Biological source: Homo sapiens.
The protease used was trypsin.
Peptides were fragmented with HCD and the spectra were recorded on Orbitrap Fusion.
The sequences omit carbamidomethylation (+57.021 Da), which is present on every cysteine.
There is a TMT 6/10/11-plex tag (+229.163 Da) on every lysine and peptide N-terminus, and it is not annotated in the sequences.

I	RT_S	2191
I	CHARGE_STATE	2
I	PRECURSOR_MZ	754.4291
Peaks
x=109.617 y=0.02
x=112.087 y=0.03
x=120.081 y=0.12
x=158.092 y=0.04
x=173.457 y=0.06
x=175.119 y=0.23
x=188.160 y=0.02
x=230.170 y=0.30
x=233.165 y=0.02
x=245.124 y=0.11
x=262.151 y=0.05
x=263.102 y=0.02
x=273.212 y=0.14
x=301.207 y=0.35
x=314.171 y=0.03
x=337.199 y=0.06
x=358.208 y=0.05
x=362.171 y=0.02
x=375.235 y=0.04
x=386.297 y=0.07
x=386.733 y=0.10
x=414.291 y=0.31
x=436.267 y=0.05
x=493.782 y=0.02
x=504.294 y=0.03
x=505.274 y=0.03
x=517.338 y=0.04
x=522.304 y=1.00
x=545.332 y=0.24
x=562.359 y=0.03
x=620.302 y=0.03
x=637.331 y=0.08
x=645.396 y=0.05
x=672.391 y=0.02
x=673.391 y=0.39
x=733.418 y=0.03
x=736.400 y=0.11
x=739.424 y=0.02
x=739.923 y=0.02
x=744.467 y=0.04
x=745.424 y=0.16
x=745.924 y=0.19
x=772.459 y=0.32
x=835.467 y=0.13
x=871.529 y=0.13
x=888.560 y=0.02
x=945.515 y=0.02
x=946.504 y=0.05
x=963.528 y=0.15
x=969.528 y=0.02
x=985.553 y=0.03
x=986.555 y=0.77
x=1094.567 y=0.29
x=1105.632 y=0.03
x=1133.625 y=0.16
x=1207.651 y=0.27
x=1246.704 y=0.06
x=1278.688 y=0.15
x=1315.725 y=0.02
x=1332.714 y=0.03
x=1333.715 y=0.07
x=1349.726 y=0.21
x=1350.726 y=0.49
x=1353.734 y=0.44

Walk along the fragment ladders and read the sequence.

The precursor m/z of 754.4291 at charge 2+ translates to a neutral mass of 1506.844 Da.

y ladder, starting at 19.018 for water plus a proton, read from the C-terminus:
y1 175.119: +156.101 = R
y2 262.151: +87.032 = S
y3 375.235: +113.084 = L/I
y4 522.304: +147.069 = F
y5 637.331: +115.027 = D
y6 736.400: +99.069 = V
y7 835.467: +99.067 = V
y8 963.528: +128.061 = Q
y9 1094.567: +131.039 = M
y10 1207.651: +113.084 = L/I
The last y ion falls 300.20 short of MH+, which corresponds to A with the terminal +229.16

b-ion ladder, read starting at the N-terminus, from a single proton (1.007):
b1 301.207: +300.200 = A with the terminal +229.16
b2 414.291: +113.084 = L/I
b3 545.332: +131.041 = M
b4 673.391: +128.059 = Q
b5 772.459: +99.068 = V
b6 871.529: +99.070 = V
b7 986.555: +115.026 = D
b8 1133.625: +147.070 = F
b9 1246.704: +113.079 = L/I
From the final b ion to the full peptide (MH+, water subtracted): 243.14 = tentatively R + S, order unknown

ALMQVVDFLSR is the matched peptide, and its calculated mass is 1506.843 Da. The steps do not tell L from I, so the letters chosen there are not shown by the ladders.

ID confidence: very strong, 99%
Interpreted peaks: y(1) = 175.119; y(2) = 262.151; y(3) = 375.235; y(4) = 522.304; y(5) = 637.331; y(6) = 736.400; y(7) = 835.467; y(8) = 963.528; y(9) = 1094.567; y(10) = 1207.651; b(1) = 301.207; b(2) = 414.291; b(3) = 545.332; b(4) = 673.391; b(5) = 772.459; b(6) = 871.529; b(7) = 986.555; b(8) = 1133.625; b(9) = 1246.704; y(1)-NH3 = 158.092; y(2)-NH3 = 245.124; y(3)-NH3 = 358.208; y(4)-H2O = 504.294; y(4)-NH3 = 505.274; y(5)-NH3 = 620.302; y(8)-H2O = 945.515; y(8)-NH3 = 946.504; b(7)-NH3 = 969.528; b(10)-H2O = 1315.725; a(1) = 273.212; a(2) = 386.297; a(3) = 517.338; a(4) = 645.396; a(5) = 744.467; a(8) = 1105.632; precursor-H2O(2+) = 745.424; DF internal = 263.102; VVD internal = 314.171; VDF internal = 362.171; R-NH3 immonium = 112.087; F immonium = 120.081; tag ion = 230.170; precursor-H2O(2+) isotope = 745.924